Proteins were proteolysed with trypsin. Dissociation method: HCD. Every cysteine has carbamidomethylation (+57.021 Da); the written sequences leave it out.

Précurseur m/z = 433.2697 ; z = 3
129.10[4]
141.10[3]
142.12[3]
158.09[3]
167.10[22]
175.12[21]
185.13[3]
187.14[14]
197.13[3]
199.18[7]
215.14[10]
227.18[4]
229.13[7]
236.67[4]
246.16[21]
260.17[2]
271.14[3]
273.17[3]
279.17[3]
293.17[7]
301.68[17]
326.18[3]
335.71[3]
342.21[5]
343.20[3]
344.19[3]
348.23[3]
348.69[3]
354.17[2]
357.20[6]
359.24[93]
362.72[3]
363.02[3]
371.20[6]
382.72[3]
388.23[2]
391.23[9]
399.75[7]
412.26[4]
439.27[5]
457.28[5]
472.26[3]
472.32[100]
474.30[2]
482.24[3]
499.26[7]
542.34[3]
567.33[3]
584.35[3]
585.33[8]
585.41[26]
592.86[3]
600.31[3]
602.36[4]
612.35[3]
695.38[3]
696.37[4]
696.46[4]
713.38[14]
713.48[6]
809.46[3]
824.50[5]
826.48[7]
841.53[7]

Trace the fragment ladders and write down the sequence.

The precursor's neutral mass is 1296.787 Da, given m/z 433.2697 and charge 3+.

y series | from C-terminus | start H2O + H+ (19.018):
y1 175.12: +156.10 = R
y2 246.16: +71.04 = A
y3 359.24: +113.08 = L/I
y4 472.32: +113.08 = L/I
y5 585.41: +113.09 = L/I
y7 841.53: +256.12 = maybe Q + Q
Subtract the last y ion from the whole peptide (MH+): 456.26 = a gap that this step does not resolve

b series, reading in from the N-terminus, initial value a proton (1.007):
b2 215.14: +214.13 = maybe L/I + T; order not shown
b(n) 457.28: +242.14 = maybe E + L/I, or K + N; order not shown
b(n) 585.33: +128.05 = Q
b(n) 826.48: +241.15 = maybe L/I + Q; order not shown

Joining the ladders at b 585.33 and y 585.41: 128.06 = Q

Partial sequence: <gap 214.13><gap 242.14>QQLLLAR. Mass does not tell L from I, so L stands for either.

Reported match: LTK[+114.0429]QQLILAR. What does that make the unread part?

Gap 214.13 -> LT (214.132)
Gap 242.14 -> K[+114.0429] (242.138)
The whole peptide comes to 1296.788 Da, against 1296.787 measured.

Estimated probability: 99%
Fragment matches: 175.12 -> y1, 246.16 -> y2, 359.24 -> y3, 472.32 -> y4, 236.67 -> y4++, 585.41 -> y5, 841.53 -> y7, 542.34 -> y8++, 592.86 -> y9++, 215.14 -> b2, 457.28 -> b3, 585.33 -> b4, 293.17 -> b4++, 357.20 -> b5++, 826.48 -> b6, 158.09 -> y1-NH3, 229.13 -> y2-NH3, 342.21 -> y3-NH3, 824.50 -> y7-NH3, 584.35 -> y9-NH3++, 197.13 -> b2-H2O, 439.27 -> b3-H2O, 567.33 -> b4-H2O, 695.38 -> b5-H2O, 696.37 -> b5-NH3, 348.69 -> b5-NH3++, 809.46 -> b6-NH3, 187.14 -> a2, 185.13 -> internal LA, 199.18 -> internal LI-CO, 227.18 -> internal LI, 326.18 -> internal TK[+114.0429]-H2O, 343.20 -> internal K[+114.0429]Q-CO, 344.19 -> internal TK[+114.0429], 371.20 -> internal K[+114.0429]Q, 472.26 -> internal TK[+114.0429]Q, 499.26 -> internal K[+114.0429]QQ, 600.31 -> internal TK[+114.0429]QQ, 612.35 -> internal K[+114.0429]QQL